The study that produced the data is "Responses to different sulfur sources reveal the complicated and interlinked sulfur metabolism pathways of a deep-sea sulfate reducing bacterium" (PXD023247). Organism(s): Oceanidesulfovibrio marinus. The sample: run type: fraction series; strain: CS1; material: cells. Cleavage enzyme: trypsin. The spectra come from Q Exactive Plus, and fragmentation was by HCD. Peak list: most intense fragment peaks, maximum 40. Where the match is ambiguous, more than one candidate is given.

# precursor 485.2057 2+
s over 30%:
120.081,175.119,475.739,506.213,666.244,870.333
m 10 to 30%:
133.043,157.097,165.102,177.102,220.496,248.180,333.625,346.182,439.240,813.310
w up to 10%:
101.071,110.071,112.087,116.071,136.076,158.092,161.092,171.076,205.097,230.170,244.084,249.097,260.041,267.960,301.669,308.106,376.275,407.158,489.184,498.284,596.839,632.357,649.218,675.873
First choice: VGFC[Carbamidomethyl]C[Carbamidomethyl]GNR (high)
Chemical formula: C38H60N14O12S2; Precursor error: +1.2 ppm; Explained intensity: 70%; Bond coverage: 6 of 7; Protein match: Aminotransferase (DQK91_00465, A0A6P1ZKY0); Position in protein: 249-256; Species: Oceanidesulfovibrio marinus; Order not fixed by the main ion series: G6-N7
Peak labels:
mz,ion
112.087,imm. R-NH3
120.081,imm. F
133.043,imm. C(cam)
157.097,b2
158.092,y1-NH3
175.119,y1
177.102,GF-CO internal
205.097,GF internal
308.106,FC[Carbamidomethyl] internal
333.625,y5^2+
346.182,y3
407.158,y6^2+
489.184,y4-NH3
506.213,y4
649.218,y5-NH3
666.244,y5
813.310,y6
870.333,y7